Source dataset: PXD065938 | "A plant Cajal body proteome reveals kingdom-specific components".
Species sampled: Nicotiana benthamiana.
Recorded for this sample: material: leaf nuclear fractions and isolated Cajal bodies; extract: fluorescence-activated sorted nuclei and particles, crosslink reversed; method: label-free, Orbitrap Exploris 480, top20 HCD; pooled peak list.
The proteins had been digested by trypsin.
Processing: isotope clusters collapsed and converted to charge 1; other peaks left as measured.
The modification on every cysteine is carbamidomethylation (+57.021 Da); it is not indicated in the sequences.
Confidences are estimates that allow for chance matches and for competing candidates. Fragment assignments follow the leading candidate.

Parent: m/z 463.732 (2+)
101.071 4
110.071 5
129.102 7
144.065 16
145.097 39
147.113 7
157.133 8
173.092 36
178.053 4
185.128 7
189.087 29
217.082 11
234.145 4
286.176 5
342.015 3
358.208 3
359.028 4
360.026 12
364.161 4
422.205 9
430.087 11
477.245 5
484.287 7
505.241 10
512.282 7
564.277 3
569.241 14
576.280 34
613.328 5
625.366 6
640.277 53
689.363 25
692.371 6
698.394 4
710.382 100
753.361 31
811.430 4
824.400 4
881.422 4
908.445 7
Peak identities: y1 (147.11), y2 (234.15), y4 (484.29), y5 (613.33), y6 (710.38), y7 (811.43), b2 (217.08), y1-18 (129.10), y6-18 (692.37), a2 (189.09), PEH internal (364.16), PEHL internal (477.25), PEHLS internal (564.28), imm H (110.07)
ID: DTPEHLSK
How sure: 99%
Modifications: none
Formula: C39H63N11O15
Calculated mass: 925.4505 Da
Explained intensity: 35%
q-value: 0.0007
Neutral mass: 925.449 Da